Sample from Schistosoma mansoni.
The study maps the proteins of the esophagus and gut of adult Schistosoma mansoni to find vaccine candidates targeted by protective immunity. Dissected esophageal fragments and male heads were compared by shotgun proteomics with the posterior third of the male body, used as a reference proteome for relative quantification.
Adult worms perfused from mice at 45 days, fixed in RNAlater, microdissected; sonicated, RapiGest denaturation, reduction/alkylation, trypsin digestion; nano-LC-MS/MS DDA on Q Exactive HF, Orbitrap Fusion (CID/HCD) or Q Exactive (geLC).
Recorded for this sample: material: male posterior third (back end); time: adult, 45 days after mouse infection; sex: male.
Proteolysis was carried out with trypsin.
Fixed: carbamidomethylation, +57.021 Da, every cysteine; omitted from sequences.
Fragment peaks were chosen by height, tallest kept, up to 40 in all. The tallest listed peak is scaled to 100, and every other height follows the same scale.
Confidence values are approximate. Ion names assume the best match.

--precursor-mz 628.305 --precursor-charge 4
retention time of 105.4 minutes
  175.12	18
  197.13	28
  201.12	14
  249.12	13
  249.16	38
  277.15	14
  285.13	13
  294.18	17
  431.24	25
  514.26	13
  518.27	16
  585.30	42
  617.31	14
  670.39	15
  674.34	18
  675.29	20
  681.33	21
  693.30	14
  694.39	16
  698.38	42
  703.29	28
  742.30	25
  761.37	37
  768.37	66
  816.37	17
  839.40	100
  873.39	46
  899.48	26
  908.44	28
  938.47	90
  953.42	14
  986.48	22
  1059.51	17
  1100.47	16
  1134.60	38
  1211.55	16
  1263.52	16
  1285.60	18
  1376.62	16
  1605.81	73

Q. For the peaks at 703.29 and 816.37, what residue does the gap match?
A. The gap is 113.08, which matches leucine or isoleucine (L/I), residue mass 113.08.

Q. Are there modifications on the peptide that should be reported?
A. No, none to report.

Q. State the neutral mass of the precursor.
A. The calculation (m/z − 1.00728) × 4 returns 2509.191 Da.

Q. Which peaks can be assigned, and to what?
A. 294.18 [y2], 431.24 [y3], 518.27 [y4], 681.33 [y5], 768.37 [y6], 839.40 [y7], 938.47 [y8], 1134.60 [y10], 277.15 [b2], 703.29 [b5], 816.37 [b6], 873.39 [b7], 986.48 [b8], 1376.62 [b12], 249.16 [a2], 675.29 [a5], 197.13 [int PV], 201.12 [int IS], 285.13 [int HF]

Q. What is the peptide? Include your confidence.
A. IYECHIGISSSEPVVASYSHFK
Certainty: 99%

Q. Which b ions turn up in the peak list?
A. b2, b5, b6, b7, b8 and b12.

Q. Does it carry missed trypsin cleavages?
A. It has none.

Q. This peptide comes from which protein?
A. 1,4-alpha-glucan branching enzyme (A0A3Q0KJC9), residues 185 to 206; number of other genes with the same peptide: 1.